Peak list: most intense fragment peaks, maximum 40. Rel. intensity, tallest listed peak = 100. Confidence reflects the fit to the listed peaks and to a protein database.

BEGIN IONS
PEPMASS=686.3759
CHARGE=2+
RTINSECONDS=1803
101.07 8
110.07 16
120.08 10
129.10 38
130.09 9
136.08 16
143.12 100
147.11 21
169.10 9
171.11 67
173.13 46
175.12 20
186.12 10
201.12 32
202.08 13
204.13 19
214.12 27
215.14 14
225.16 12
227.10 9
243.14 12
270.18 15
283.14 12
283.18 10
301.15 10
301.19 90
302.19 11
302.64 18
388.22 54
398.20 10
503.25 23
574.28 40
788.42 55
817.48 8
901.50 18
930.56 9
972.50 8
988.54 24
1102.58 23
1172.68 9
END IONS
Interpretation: GIVNSLTIADSPGK [0.99]
Modifications: none | Elemental formula: C59H102N16O21 | Monoisotopic mass: 1370.7405 Da | Protein match: NADH dehydrogenase [ubiquinone] 1 alpha subcomplex subunit 9, mitochondrial (EmuJ_000915700, A0A068YH34) | Residues: 265-278 | Organism: Echinococcus multilocularis | Neutral mass: 1370.737 Da | Order not shown by the fragments: G1-I2, T7-I8
Assignments: 129.10 (y1-H2O), 130.09 (y1-NH3), 143.12 (a2), 147.11 (y1), 171.11 (b2), 173.13 (int. SL-CO), 186.12 (y2-H2O), 201.12 (int. SL), 202.08 (int. NS), 204.13 (y2), 214.12 (int. VN), 215.14 (int. LT), 270.18 (b3), 283.14 (int. VNS-H2O), 283.18 (y3-H2O), 301.15 (int. VNS), 301.19 (y3), 388.22 (y4), 503.25 (y5), 574.28 (y6), 788.42 (y8), 901.50 (y9), 988.54 (y10), 1102.58 (y11)

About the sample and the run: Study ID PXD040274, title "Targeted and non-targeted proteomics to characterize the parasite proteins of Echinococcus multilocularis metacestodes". The sample was taken from Echinococcus multilocularis. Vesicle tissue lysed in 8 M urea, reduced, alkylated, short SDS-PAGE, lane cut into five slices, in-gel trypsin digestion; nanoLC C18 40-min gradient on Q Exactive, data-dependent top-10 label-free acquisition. Peptides were produced with trypsin as the protease. The peptide ions were fragmented by HCD.